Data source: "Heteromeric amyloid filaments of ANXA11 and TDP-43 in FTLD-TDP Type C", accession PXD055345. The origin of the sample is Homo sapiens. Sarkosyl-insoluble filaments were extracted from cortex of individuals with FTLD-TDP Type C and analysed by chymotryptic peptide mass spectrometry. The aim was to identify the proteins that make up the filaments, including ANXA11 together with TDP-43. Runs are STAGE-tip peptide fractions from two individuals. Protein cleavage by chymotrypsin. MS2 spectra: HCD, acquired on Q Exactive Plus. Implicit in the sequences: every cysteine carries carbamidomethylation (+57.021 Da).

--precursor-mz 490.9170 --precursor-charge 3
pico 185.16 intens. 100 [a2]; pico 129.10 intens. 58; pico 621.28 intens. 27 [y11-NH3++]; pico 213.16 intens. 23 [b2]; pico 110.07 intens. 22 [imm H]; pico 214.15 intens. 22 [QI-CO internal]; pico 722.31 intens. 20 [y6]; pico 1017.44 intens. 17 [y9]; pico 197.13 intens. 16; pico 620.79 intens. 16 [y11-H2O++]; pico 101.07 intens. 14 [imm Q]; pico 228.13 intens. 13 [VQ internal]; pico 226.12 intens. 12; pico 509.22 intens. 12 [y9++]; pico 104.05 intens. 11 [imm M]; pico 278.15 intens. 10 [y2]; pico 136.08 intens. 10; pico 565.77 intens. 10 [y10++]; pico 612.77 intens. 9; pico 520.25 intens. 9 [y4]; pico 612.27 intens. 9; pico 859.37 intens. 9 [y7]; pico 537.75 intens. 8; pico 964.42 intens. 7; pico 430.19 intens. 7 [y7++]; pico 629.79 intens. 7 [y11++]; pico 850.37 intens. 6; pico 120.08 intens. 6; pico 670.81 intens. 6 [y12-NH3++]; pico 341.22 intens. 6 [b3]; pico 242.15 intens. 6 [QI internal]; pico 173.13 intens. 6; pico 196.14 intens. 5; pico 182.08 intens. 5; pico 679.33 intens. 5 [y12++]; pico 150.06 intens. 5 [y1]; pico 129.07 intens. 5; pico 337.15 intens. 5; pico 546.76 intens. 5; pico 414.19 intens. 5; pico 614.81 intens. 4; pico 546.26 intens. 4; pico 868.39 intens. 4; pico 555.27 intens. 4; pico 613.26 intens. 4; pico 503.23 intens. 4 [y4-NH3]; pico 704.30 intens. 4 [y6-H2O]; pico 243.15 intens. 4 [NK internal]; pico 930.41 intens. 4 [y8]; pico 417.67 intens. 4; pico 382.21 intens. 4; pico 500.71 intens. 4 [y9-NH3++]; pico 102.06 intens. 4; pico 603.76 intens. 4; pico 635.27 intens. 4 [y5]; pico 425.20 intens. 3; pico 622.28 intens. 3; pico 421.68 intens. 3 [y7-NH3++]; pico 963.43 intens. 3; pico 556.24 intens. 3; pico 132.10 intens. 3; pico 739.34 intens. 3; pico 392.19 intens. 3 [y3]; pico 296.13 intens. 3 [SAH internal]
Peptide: LVQISAHSDQNKM
Match confidence: very strong
PTMs: none
Elemental formula: C61H103N19O21S
Share of listed intensity explained: 64%
Cleavages seen: 12 of 12
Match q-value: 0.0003
Species: Homo sapiens
Peptide ends: one end was not made by the enzyme
Residues the ladder does not order: none